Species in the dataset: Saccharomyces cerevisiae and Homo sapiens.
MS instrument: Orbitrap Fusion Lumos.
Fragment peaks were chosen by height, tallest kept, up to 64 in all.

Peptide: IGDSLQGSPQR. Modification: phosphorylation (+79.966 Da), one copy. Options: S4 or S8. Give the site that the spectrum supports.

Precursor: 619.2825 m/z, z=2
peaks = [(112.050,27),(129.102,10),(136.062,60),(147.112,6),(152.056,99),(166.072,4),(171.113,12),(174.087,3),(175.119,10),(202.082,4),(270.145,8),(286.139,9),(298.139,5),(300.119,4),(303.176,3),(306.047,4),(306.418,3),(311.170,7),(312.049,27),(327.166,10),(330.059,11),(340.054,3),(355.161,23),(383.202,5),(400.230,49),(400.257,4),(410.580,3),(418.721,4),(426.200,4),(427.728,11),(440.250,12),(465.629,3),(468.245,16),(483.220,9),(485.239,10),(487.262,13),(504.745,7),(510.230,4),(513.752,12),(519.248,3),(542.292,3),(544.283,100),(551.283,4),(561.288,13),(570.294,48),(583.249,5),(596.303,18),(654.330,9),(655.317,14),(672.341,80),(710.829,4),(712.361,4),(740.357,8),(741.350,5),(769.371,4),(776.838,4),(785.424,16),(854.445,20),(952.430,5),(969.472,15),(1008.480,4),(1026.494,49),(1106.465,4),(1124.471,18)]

S4 bears the modification, and the peptide is IGDS[Phospho]LQGSPQR. S4 accounts for y5 at 544.283, y6 at 672.341 and y7 at 785.424, which S8 cannot do.

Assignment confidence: 99%
What each peak is:
y1 175.119
y2 303.176
y3 400.230
y4 487.262
y5 544.283
y6 672.341
y7 785.424
y8 952.430
y10 1124.471
b2 171.113
b3 286.139
y3-NH3 383.202
y6-H2O 654.330
y6-NH3 655.317
y8-H3PO4 854.445
y8-H3PO4(2+) 427.728
y9-H3PO4 969.472
y9-H3PO4(2+) 485.239
y10-H3PO4 1026.494
y10-H2O 1106.465
y10-H3PO4(2+) 513.752
b4-H3PO4 355.161
b5-H3PO4 468.245
b6-H3PO4 596.303
b8-H3PO4 740.357
prec-H3PO4(2+) 570.294
int(GDS[Phospho]) 340.054
b8-H3PO4 13C 741.350